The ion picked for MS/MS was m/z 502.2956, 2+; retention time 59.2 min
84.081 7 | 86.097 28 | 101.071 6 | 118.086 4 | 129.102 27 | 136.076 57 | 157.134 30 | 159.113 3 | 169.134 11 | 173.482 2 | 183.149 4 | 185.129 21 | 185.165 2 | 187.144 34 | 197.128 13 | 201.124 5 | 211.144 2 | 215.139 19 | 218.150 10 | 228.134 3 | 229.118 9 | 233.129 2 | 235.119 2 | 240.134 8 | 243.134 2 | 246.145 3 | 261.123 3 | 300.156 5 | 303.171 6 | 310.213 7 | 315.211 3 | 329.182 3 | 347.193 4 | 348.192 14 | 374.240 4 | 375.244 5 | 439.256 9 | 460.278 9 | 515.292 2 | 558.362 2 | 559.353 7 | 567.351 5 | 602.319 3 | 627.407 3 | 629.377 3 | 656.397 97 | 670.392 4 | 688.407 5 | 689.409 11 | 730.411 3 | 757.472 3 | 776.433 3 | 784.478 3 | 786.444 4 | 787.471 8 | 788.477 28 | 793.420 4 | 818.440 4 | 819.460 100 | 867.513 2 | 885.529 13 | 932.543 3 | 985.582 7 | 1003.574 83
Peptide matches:
#1 ALYPVLEKA: 0.99
Chemical formula: C48H78N10O13 | Calculated mass: 1002.5750 Da | Precursor mass error: +1.7 ppm | Share of listed intensity explained: 58%
Explained peaks:
819.460 → y7
656.397 → y6
136.076 → Y immonium
157.134 → a2
86.097 → L/I immonium
185.129 → b2
215.139 → int. LE-CO
348.192 → b3
197.128 → int. PV
169.134 → int. PV-CO
218.150 → y2
460.278 → y4
439.256 → int. PVLE
310.213 → int. PVL
84.081 → K-NH3 immonium
567.351 → int. PVLEK
201.124 → y2-NH3
347.193 → y3
786.444 → b7
261.123 → int. YP
932.543 → y8
329.182 → y3-H2O
233.129 → int. YP-CO
243.134 → int. LE

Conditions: The sample derives from Homo sapiens. Recorded for this sample: run type: fraction series; strain: SK-N-MC expressing HLA-A*02:01; material: cells; health: Ewing sarcoma; treatment: untreated; extract: HLA class I peptides (bb7.2 immunoprecipitation); fraction: 1. The spectra come from peptides that were not subjected to protease digestion. Data acquired on Orbitrap Fusion.